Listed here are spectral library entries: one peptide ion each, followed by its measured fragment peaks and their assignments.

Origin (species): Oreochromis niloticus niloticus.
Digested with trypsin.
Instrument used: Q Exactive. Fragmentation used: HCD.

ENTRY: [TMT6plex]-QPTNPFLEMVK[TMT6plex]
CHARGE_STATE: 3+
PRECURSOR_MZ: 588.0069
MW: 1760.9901
mass | RelativeIntensity | Annotation
---: | ---: | ---:
101.0715 | 19 | imm Q
102.0555 | 36 | imm E
104.0536 | 60 | imm M
110.0718 | 49 | 
120.0813 | 203 | imm F
136.0761 | 61 | 
159.0922 | 27 | 
167.0821 | 37 | 
168.1020 | 26 | 
173.1500 | 19 | 
175.1193 | 20 | 
175.1564 | 20 | 
182.0815 | 17 | 
183.1496 | 17 | 
185.0928 | 24 | 
203.1220 | 30 | 
213.1235 | 18 | 
215.1396 | 40 | int(LE-CO)
217.1340 | 292 | int(PF-CO)
230.1706 | 259 | tag ion
233.0954 | 21 | 
243.1346 | 111 | int(LE)
245.1290 | 87 | int(PF)
248.1810 | 29 | 
261.1501 | 20 | 
269.6635 | 226 | 
278.6692 | 28 | 
295.1412 | 19 | 
304.1750 | 30 | 
324.1562 | 20 | 
326.6850 | 208 | 
330.2346 | 46 | a1
335.6906 | 45 | 
357.2270 | 18 | 
358.2300 | 312 | b1
375.2734 | 33 | 
376.2766 | 675 | y1
384.2168 | 111 | 
435.2404 | 68 | 
443.7533 | 39 | 
449.2372 | 22 | 
458.2534 | 22 | 
473.3300 | 18 | 
474.3419 | 18 | 
475.3455 | 438 | y2
487.2565 | 23 | int(PFLE)
489.3608 | 22 | 
523.3466 | 33 | 
538.3210 | 57 | b3-H2O
556.3318 | 69 | b3
606.3867 | 246 | y3
625.3528 | 19 | 
626.3461 | 25 | 
642.3797 | 59 | a4
652.3652 | 30 | b4-H2O
669.3712 | 41 | 
670.3743 | 1000 | b4
717.4190 | 52 | y4-H2O
735.4294 | 248 | y4
769.4302 | 32 | 
848.5146 | 156 | y5
886.5009 | 38 | a6
914.4963 | 114 | b6
1157.6240 | 20 | 
//
Estimated confidence: near certain

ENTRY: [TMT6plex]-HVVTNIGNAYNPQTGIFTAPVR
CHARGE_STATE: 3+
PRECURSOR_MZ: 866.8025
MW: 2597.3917
mass | RelativeIntensity | Annotation
---: | ---: | ---:
101.0712 | 123 | imm Q
110.0715 | 281 | imm H
115.0867 | 300 | 
120.0809 | 96 | imm F
136.0756 | 1000 | imm Y
158.0923 | 105 | y1-NH3
169.1335 | 83 | int(PV-CO)
172.0715 | 134 | int(GN)
173.1495 | 133 | 
175.1190 | 322 | y1
186.0872 | 78 | int(NA)
197.1286 | 92 | int(PV)
198.1238 | 99 | int(PQ-CO)
200.1391 | 80 | 
216.0974 | 120 | int(TN)
226.1183 | 454 | int(PQ)
230.1700 | 709 | tag ion
243.1084 | 180 | int(GNA)
248.1804 | 350 | 
269.1888 | 85 | 
278.1132 | 106 | int(YN)
283.1866 | 96 | b3++
324.7046 | 189 | b4-H2O++
327.1656 | 120 | int(PQT)
333.7103 | 108 | b4++
339.2337 | 105 | a1
354.2131 | 280 | y3-NH3
367.2289 | 496 | b1
371.2398 | 349 | y3
376.2751 | 176 | 
381.7262 | 358 | b5-H2O++
390.7316 | 588 | b5++
433.2758 | 189 | 
442.2772 | 205 | y4
447.2736 | 293 | b6++
466.2975 | 651 | b2
475.7846 | 319 | b7++
510.2951 | 129 | 
524.2936 | 96 | b8-NH3++
532.8058 | 331 | b8++
543.3251 | 235 | y5
559.8123 | 91 | b9-NH3++
565.3658 | 578 | b3
568.3245 | 703 | b9++
593.8317 | 88 | y11++
648.4039 | 94 | b4-H2O
662.3115 | 89 | 
666.4135 | 218 | b4
690.3930 | 423 | y6
780.4564 | 694 | b5
803.4782 | 90 | y7
860.4987 | 411 | y8
893.5405 | 236 | b6
950.5607 | 194 | b7
961.5457 | 400 | y9
1064.6050 | 206 | b8
1089.6049 | 108 | y10
1135.6437 | 141 | b9
1136.6425 | 156 | b9 iso1
1186.6570 | 908 | y11
1300.6976 | 256 | y12
1412.7465 | 115 | b11
1463.7693 | 83 | y13
1464.7615 | 95 | y13 iso1
//
Estimated confidence: near certain

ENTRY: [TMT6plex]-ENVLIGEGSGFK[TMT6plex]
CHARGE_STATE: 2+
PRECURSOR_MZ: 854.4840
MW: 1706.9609
mass | RelativeIntensity | Annotation
---: | ---: | ---:
101.1005 | 32 | 
101.1648 | 27 | 
110.0714 | 119 | 
120.0808 | 49 | imm F
136.0758 | 48 | 
138.0550 | 26 | 
173.1496 | 48 | 
175.1563 | 45 | 
176.1594 | 89 | 
186.1238 | 33 | int(NV-CO)
186.1527 | 41 | 
188.1595 | 109 | 
214.1185 | 35 | int(NV)
229.1669 | 30 | 
230.1698 | 1000 | tag ion
248.1803 | 193 | 
302.1499 | 52 | 
313.2437 | 31 | 
315.2588 | 27 | 
327.2028 | 36 | int(NVL)
331.2176 | 190 | a1
343.1611 | 25 | 
343.2538 | 48 | 
359.2124 | 356 | b1
376.2754 | 348 | y1
433.2981 | 26 | 
445.2604 | 107 | a2
473.2556 | 483 | b2
489.3596 | 31 | 
523.3443 | 81 | y2
544.3294 | 399 | a3
571.3352 | 29 | 
572.3237 | 625 | b3
580.3662 | 144 | y3
657.4129 | 98 | a4
667.3984 | 81 | y4
668.3920 | 28 | 
684.4102 | 29 | 
685.4081 | 731 | b4
724.4183 | 284 | y5
752.3574 | 35 | 
770.4960 | 55 | a5
798.4915 | 312 | b5
845.4796 | 56 | precursor-H2O++
845.9781 | 116 | precursor-NH3++
856.5155 | 26 | 
892.4709 | 26 | y7-H2O
909.4761 | 33 | 
910.4822 | 571 | y7
956.5607 | 29 | a7
984.5533 | 117 | b7
1023.5681 | 278 | y8
1041.5773 | 26 | b8
1136.6500 | 194 | y9
1146.6340 | 26 | 
1185.6252 | 26 | b10
1235.7189 | 56 | y10
1332.7047 | 26 | b11
1333.7021 | 32 | b11 iso1
1349.7695 | 77 | y11
1478.8029 | 46 | 
1532.8207 | 34 | 
1535.8190 | 27 | 
1549.8430 | 219 | 
//
Estimated confidence: near certain

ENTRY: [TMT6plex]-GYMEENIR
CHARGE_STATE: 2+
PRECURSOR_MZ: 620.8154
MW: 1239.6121
mass | RelativeIntensity | Annotation
---: | ---: | ---:
101.0715 | 75 | 
102.0556 | 184 | imm E
104.0533 | 51 | imm M
110.0718 | 304 | 
112.0875 | 90 | imm R-NH3
115.0869 | 66 | 
116.0711 | 74 | 
120.0812 | 30 | 
133.0433 | 63 | 
136.0761 | 198 | imm Y
156.1226 | 28 | 
158.0928 | 140 | y1-NH3
158.1298 | 33 | 
158.1362 | 28 | 
159.0765 | 28 | 
171.0764 | 27 | 
173.1497 | 80 | 
175.1195 | 582 | y1
175.1569 | 62 | 
186.1532 | 66 | 
188.1602 | 131 | 
213.0871 | 59 | 
230.1708 | 1000 | tag ion
245.1816 | 35 | 
248.1815 | 351 | 
259.1969 | 35 | a1
271.1766 | 68 | y2-NH3
273.2129 | 28 | 
287.1923 | 114 | b1
288.2040 | 34 | y2
329.2392 | 101 | 
345.1977 | 134 | 
358.2292 | 56 | 
376.2768 | 323 | 
380.2436 | 27 | 
402.2476 | 109 | y3
422.2612 | 77 | a2
433.2991 | 29 | 
443.2818 | 26 | 
450.2567 | 126 | b2
473.3298 | 63 | 
477.3247 | 26 | 
531.2905 | 136 | y4
536.3096 | 46 | 
553.3004 | 28 | a3
581.3007 | 112 | b3
588.3448 | 26 | 
606.7192 | 58 | 
607.0533 | 28 | 
610.3317 | 31 | 
682.3416 | 56 | a4
710.3404 | 220 | b4
757.4193 | 31 | 
791.3658 | 29 | 
811.3850 | 29 | a5
839.3851 | 146 | b5
850.9542 | 138 | 
953.4252 | 175 | b6
1011.4489 | 77 | 
1066.4685 | 27 | 
1082.4962 | 62 | 
1083.4945 | 192 | 
1084.4934 | 244 | 
1085.5022 | 299 | 
//
Estimated confidence: near certain

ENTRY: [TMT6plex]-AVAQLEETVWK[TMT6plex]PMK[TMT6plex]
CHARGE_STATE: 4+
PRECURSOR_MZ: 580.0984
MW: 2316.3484
mass | RelativeIntensity | Annotation
---: | ---: | ---:
101.0716 | 158 | imm Q
102.0555 | 382 | imm E
104.0533 | 96 | imm M
110.0718 | 156 | 
120.0812 | 563 | 
136.0760 | 296 | 
159.0920 | 301 | imm W
173.1290 | 72 | int(TV-CO)
188.1601 | 42 | 
195.0770 | 83 | 
197.1292 | 63 | 
200.1036 | 49 | int(AQ)
201.1237 | 43 | int(TV)
213.0872 | 133 | int(ET-H2O)
215.1389 | 51 | int(LE-CO)
230.1705 | 981 | tag ion
231.0978 | 53 | int(ET)
236.1608 | 57 | 
241.0826 | 96 | int(EE-H2O)
243.1344 | 149 | int(LE)
248.1813 | 150 | 
259.0927 | 102 | int(EE)
273.2130 | 50 | a1
300.1900 | 121 | 
301.2082 | 159 | b1
302.6889 | 97 | y3++
313.2440 | 78 | 
324.1199 | 71 | 
330.2711 | 47 | 
340.1700 | 51 | 
342.1299 | 93 | 
356.7319 | 127 | 
376.2765 | 452 | y1
386.2609 | 279 | 
400.2766 | 300 | b2
421.2535 | 47 | 
433.2983 | 133 | 
471.3140 | 493 | b3
481.3184 | 324 | y4++
488.3409 | 148 | 
507.3176 | 102 | y2
544.3453 | 168 | int(WK[TMT6plex])
571.3792 | 92 | a4
573.8562 | 70 | 
574.3583 | 687 | y5++
598.3710 | 47 | 
599.3731 | 1000 | b4
604.3708 | 887 | y3
623.8928 | 206 | y6++
643.4142 | 70 | int(VWK[TMT6plex])
674.4169 | 210 | y7++
677.3846 | 56 | 
712.4572 | 355 | b5
714.4372 | 46 | 
729.9318 | 43 | y8-H2O++
730.4371 | 61 | y8-H2O++ iso1
738.9366 | 183 | y8++
758.4256 | 69 | 
803.4584 | 75 | y9++
841.5001 | 218 | b6
873.5032 | 44 | 
881.3716 | 46 | 
970.5446 | 72 | b7
1053.5798 | 88 | b8-H2O
//
Estimated confidence: near certain

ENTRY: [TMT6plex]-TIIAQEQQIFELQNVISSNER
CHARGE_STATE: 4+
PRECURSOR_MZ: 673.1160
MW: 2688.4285
mass | RelativeIntensity | Annotation
---: | ---: | ---:
101.0712 | 411 | imm Q
102.0552 | 212 | imm E
110.0714 | 92 | 
120.0808 | 1000 | imm F
136.0756 | 83 | 
158.0922 | 68 | y1-NH3
159.0913 | 70 | 
169.0970 | 60 | 
175.1188 | 350 | y1
186.1237 | 82 | 
197.1284 | 79 | 
200.1028 | 112 | int(AQ)
214.1546 | 66 | int(QI-CO)
225.1229 | 52 | 
226.0818 | 62 | 
230.1698 | 226 | tag ion
233.1644 | 68 | int(IF-CO)
239.1136 | 64 | 
240.0974 | 261 | int(QE-H2O)
241.0816 | 93 | 
242.1495 | 121 | int(QI)
243.1084 | 75 | int(QN)
248.1804 | 103 | 
249.1231 | 106 | int(FE-CO)
257.1241 | 116 | int(QQ)
258.1082 | 147 | int(QE)
261.1593 | 67 | int(IF)
277.1179 | 285 | int(FE)
314.7149 | 72 | 
331.2174 | 122 | b1
351.1296 | 61 | 
353.1814 | 69 | y6++
368.1562 | 69 | int(QEQ-H2O)
369.1398 | 65 | 
376.2752 | 157 | 
386.1666 | 61 | int(QEQ)
390.2017 | 107 | int(IFE)
430.2858 | 83 | 
443.2657 | 90 | 
444.3015 | 362 | b2
473.3285 | 59 | 
505.2361 | 118 | y4
519.2804 | 68 | 
529.3906 | 49 | a3
543.3698 | 229 | 
557.3856 | 571 | b3
571.3242 | 152 | 
592.2684 | 579 | y5
627.8652 | 83 | 
628.4225 | 415 | b4
632.3634 | 88 | 
705.3522 | 708 | y6
711.4603 | 215 | 
756.4819 | 334 | b5
804.4200 | 98 | y7
810.5285 | 122 | 
828.3986 | 73 | 
885.5234 | 202 | b6
893.4372 | 52 | 
918.4629 | 167 | y8
929.4456 | 91 | 
1013.5821 | 84 | b7
1046.5223 | 55 | y9
1141.6420 | 93 | b8
//
Estimated confidence: near certain